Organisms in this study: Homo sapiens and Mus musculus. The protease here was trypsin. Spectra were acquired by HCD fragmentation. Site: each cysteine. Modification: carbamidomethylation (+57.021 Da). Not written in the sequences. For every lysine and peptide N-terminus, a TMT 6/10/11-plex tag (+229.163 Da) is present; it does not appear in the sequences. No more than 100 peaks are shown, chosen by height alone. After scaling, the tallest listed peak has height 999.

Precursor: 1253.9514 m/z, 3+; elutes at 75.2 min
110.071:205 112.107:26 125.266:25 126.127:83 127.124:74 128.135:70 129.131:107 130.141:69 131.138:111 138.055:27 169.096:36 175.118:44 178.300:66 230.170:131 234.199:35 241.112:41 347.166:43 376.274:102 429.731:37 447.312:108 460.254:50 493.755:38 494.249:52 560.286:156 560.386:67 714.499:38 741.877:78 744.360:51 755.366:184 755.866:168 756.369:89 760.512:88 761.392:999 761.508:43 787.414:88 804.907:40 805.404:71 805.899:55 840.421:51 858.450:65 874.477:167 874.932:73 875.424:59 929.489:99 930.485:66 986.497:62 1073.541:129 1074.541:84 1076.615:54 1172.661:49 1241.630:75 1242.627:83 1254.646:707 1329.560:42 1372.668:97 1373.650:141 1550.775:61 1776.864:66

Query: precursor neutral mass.
Multiplying (m/z − 1.00728) by 3 gives a neutral mass of 3758.832 Da.

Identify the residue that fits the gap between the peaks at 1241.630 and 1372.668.
The two peaks differ by 131.038; this matches methionine (M), residue mass 131.040.

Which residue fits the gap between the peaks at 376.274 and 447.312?
Taking the difference yields 71.038, in agreement with alanine (A), residue mass 71.037.

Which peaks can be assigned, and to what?
y(1) 376.274
y(2) 447.312
y(5) 760.512
y(8) 1076.615
b(3) 560.286
b(6) 787.414
b(7) 858.450
b(8) 929.489
b(10) 1073.541
b(12) 1241.630
b(13) 1372.668
b(14)²⁺ 755.366
b(15)²⁺ 804.907
b(16)²⁺ 840.421
b(17)-H2O²⁺ 874.932
internal PA 169.096
Imm-H 110.071
intact tag 230.170
tag reporter 126.127
tag reporter 127.124
tag reporter 128.135
tag reporter 129.131
tag reporter 130.141
tag reporter 131.138
b(14)²⁺ M+1 755.866
b(14)²⁺ M+2 756.369
y(5) M+1 761.508
b(15)²⁺ M+1 805.404
b(15)²⁺ M+2 805.899
b(8) M+1 930.485
b(10) M+1 1074.541
b(12) M+1 1242.627

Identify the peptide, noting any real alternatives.
TNDGGLAAGSPAMHVASFAPEPCTDNSDSLIAK
Confidence in the match: 99%
Also possible: none in contention

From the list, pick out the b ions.
b3, b6, b7, b8, b10, b12, b13, b14, b15 and b16.